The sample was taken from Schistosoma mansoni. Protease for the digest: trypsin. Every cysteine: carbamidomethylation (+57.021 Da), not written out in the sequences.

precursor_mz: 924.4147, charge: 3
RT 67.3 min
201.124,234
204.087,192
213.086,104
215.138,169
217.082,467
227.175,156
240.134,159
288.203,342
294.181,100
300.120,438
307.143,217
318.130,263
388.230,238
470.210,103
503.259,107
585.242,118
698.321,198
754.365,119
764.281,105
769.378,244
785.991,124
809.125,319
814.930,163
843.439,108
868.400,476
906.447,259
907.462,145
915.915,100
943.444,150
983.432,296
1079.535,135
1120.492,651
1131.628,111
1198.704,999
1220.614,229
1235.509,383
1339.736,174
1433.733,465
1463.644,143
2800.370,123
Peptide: SETVGESYALNSANIDHDNNHDVNR
Confidence: 90%
Also possible: -
PTMs: none | Monoisotopic mass: 2770.2179 Da | Precursor error: +1.6 ppm | Backbone bonds with an ion: 9 of 24 | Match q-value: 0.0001 | Protein: AP-2 complex subunit alpha (A0A3Q0KHN0) | Measured neutral mass: 2770.222 Da
Interpreted peaks:
ion	m/z
b2	217.08
b3-H2O	300.12
b3	318.13
y3	388.23
y4	503.26
y6	754.37
y7	868.40
y16-NH3++	915.92
y8	983.43
y9	1120.49
y10	1235.51